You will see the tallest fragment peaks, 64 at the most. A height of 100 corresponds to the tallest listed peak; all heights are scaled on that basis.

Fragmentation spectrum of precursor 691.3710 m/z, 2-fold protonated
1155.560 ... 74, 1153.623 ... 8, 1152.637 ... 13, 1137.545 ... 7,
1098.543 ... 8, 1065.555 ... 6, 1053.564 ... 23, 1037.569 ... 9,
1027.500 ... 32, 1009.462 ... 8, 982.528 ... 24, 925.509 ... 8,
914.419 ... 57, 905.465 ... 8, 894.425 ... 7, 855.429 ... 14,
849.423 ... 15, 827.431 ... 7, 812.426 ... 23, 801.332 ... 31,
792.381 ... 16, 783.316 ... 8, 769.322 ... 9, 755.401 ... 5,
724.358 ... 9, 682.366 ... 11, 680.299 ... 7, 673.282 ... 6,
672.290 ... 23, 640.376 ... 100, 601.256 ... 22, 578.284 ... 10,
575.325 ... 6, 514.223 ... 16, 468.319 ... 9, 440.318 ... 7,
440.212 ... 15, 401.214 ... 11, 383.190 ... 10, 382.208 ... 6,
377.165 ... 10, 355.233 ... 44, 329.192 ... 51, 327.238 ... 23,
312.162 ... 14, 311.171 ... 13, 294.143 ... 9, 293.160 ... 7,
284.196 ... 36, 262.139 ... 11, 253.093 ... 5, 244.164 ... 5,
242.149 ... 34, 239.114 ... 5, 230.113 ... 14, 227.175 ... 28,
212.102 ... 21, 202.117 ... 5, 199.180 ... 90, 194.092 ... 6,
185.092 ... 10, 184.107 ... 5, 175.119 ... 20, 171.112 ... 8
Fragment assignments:
- y1, 175.12
- a2, 202.12
- b2-H2O, 212.10
- b2, 230.11
- AGL internal, 242.15
- b3-H2O, 311.17
- y3-NH3, 312.16
- y3, 329.19
- b4-H2O, 382.21
- b4-NH3, 383.19
- b5-NH3, 440.21
- y6, 640.38
- p-H2O^2+, 682.37
- b8-H2O, 724.36
- y7, 755.40
- y8, 812.43
- y9, 925.51
- y10, 982.53
- b11, 1053.56
- y12, 1152.64
Peptide call: QTVAGLGDPTIPGR [0.90]
Formula: C59H100N18O20 | Error: -6.3 ppm | Matched intensity: 36% | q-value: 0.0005 | Observed mass: 1380.727 Da | Order taken from the database: Q1-T2, V3-A4, P9-I11, P12-G13
Looks chimeric with: LIGAIIEASHDDK/2 at m/z 691.37, with b2 227.18, y2 262.14, b3 284.20, b4 355.23, y3 377.17, b5 468.32, y4 514.22, y5 601.26, y6 672.29, y7 801.33, y8 914.42, y9 1027.50, y10 1098.54, y11 1155.56

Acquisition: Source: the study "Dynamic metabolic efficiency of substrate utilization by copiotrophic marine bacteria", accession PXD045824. Species in the dataset: Alteromonas macleodii and Ruegeria pomeroyi DSS-3. Conditions of this sample: strain: DSS-3; material: cells; medium: acetate. Digestion enzyme: trypsin. The instrument used was Orbitrap Fusion.